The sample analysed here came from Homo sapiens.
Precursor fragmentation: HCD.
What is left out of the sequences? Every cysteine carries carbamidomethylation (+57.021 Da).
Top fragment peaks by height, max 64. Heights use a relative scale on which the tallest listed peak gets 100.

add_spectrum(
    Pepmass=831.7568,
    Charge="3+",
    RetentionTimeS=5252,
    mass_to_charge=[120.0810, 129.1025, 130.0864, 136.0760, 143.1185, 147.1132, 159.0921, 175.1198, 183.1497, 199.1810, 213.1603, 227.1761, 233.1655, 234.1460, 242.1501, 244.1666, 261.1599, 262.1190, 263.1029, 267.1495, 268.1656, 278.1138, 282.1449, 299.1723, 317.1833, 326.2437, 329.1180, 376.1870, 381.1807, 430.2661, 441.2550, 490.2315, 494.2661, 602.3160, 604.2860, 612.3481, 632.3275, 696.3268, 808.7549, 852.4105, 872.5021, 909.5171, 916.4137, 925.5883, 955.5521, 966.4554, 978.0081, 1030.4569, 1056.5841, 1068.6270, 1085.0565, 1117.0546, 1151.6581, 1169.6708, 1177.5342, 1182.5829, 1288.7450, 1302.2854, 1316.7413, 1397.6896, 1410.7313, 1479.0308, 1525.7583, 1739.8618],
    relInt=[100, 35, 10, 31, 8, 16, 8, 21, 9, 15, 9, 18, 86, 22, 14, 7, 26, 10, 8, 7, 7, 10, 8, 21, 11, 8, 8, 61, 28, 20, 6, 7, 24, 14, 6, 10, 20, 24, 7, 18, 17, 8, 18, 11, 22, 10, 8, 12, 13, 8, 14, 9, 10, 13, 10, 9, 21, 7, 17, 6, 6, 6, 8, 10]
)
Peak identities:
ion	m/z
y1 +K	147.1132
y2 +S	234.1460
y3 +M[+15.9949]	381.1807
y4 +L	494.2661
y6 +SD	696.3268
y8 +GY	916.4137
y9 +N	1030.4569
y10 +F	1177.5342
y19²⁺	1117.0546
b2 +LF	261.1599
b3 +D	376.1870
b7	872.5021
b9 +PV	1068.6270
b10 +T	1169.6708
b11 +F	1316.7413
y1-H2O	129.1025
y1-NH3	130.0864
y3-CH4SO	317.1833
y4-CH4SO	430.2661
y6-CH4SO	632.3275
y8-CH4SO	852.4105
y9-CH4SO	966.4554
y19-CH4SO²⁺	1085.0565
b10-H2O	1151.6581
a2	233.1655
a11	1288.7450
internal QL	242.1501
internal FN	262.1190
internal FD	263.1029
internal FDVQ	490.2315
imm F	120.0810
imm Y	136.0760
Putative peptide: LFDVQLRPVTFFNGYSDLM[+15.9949]SK (secure)
Calculated mass: 2492.2410 Da | Precursor mass error: +3.0 ppm | Intensity explained: 70% | Cleavages seen: 13 of 20 | From protein: Microsomal triglyceride transfer protein large subunit (MTTP, P55157) | Residues: 696-716 | Organism: Homo sapiens | Precursor neutral mass: 2492.249 Da | Order not shown by the fragments: L1-F2, V4-R7, P8-V9, G14-Y15, S16-D17